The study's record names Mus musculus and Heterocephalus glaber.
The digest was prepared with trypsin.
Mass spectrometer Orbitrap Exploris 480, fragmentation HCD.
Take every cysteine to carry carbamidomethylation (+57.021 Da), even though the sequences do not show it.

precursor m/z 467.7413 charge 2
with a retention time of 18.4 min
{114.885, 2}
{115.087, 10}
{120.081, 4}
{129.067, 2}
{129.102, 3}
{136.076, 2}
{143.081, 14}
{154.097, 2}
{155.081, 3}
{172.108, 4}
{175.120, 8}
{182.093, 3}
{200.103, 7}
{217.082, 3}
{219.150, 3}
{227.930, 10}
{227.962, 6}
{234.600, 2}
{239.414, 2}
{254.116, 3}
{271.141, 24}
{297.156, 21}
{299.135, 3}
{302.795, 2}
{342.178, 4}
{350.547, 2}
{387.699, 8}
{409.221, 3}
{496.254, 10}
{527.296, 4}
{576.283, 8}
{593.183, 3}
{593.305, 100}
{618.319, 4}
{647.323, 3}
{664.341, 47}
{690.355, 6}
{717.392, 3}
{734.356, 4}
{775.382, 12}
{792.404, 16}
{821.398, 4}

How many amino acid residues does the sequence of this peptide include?
A total of 9 residues.

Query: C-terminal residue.
That is arginine (R).

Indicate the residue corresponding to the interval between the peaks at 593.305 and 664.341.
The observed gap, 71.036, agrees with the residue mass of alanine (A), 71.037.

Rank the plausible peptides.
AAQAPSSFR
Conf.: almost certain

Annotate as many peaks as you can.
y1 = 175.12, y3 = 409.22, y4 = 496.25, y5 = 593.31, y5^2 = 297.16, y6 = 664.34, y7 = 792.40, b2 = 143.08, b3 = 271.14, b4 = 342.18, y5-NH3 = 576.28, y6-NH3 = 647.32, y7-NH3 = 775.38, y7-H2O^2 = 387.70, b3-NH3 = 254.12, a2 = 115.09, AQ-CO internal = 172.11, AQ internal = 200.10, F immonium = 120.08